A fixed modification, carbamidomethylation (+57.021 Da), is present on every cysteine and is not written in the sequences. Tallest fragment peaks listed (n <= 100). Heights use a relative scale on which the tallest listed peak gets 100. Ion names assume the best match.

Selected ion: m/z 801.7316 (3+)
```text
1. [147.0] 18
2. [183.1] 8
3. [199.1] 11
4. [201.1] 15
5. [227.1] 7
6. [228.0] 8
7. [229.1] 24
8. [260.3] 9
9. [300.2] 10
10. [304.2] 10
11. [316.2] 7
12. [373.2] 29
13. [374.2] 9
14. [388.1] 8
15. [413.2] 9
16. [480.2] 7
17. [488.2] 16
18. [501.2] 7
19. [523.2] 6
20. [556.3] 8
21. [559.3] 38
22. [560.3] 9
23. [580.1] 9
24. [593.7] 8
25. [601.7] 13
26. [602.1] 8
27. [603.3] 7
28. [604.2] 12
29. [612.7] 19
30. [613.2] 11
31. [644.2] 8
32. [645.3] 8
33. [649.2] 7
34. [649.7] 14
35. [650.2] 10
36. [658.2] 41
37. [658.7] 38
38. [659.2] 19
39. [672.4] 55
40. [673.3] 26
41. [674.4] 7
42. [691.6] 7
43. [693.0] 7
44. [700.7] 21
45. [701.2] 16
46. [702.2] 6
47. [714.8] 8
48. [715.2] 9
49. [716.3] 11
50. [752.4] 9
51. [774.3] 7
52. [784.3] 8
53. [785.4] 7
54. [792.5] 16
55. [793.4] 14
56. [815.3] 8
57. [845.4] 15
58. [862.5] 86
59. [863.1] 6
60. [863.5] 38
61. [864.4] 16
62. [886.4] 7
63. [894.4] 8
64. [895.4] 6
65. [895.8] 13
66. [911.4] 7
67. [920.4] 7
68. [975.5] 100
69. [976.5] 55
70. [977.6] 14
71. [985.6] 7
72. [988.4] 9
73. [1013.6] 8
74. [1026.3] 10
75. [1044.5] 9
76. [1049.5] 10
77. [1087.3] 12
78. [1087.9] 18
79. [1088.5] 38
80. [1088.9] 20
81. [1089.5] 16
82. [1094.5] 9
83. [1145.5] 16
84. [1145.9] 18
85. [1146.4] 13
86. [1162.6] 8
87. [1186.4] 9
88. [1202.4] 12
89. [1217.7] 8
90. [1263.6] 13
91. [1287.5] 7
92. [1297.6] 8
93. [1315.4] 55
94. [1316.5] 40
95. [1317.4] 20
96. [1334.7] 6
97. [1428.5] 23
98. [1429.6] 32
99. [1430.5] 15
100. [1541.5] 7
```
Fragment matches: 147.0 = y1+ +K | 260.3 = y2+ +L | 373.2 = y3+ +L | 559.3 = y5+ +AD | 672.4 = y6+ +L | 862.5 = y7+ +W[+3.9949] | 975.5 = y8+ +L | 1217.7 = y10+ +EI | 895.8 = y14++ | 1044.5 = y17++ +NAL | 1087.9 = y18++ +S | 1145.9 = y19++ +D | 229.1 = b2+ +LD | 316.2 = b3+ +S | 501.2 = b5+ +NA | 911.4 = b8+ +LHC | 1026.3 = b9+ +D | 1186.4 = b10+ +C | 593.7 = b10++ | 1315.4 = b11+ +E | 658.2 = b11++ | 1428.5 = b12+ +I | 715.2 = b12++ | 1541.5 = b13+ +L | 845.4 = y7-NH3+ | 886.4 = y14-H2O++ | 413.2 = b4-NH3+ | 649.2 = b11-H2O++ | 201.1 = a2+ | 488.2 = y4+ or y8++ | 374.2 = y3+ M+1 | 560.3 = y5+ M+1 | 673.3 = y6+ M+1 | 976.5 = y8+ M+1 | 1316.5 = b11+ M+1
Top hit: LDSNALHCDCEILW[+3.9949]LADLLK
Assignment confidence: 0.90
Chemical formula: C104H167N27O34S2
Calculated mass: 2402.1610 Da
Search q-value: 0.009
Source protein: Peroxidasin homolog (Pxdn, Q3UQ28)
Precursor neutral mass: 2402.173 Da
Residues whose order the peaks leave open: N4-A5, H7-C8, A16-D17

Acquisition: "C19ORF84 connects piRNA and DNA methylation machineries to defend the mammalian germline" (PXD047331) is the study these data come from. The sample derives from Mus musculus. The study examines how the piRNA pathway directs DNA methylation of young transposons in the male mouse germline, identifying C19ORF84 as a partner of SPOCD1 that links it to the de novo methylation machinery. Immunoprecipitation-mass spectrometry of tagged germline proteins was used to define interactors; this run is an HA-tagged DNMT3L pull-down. Cleaved with trypsin. Which instrument and fragmentation? Orbitrap Fusion Lumos and HCD. The fragment scans are low resolution (about ±0.5 m/z).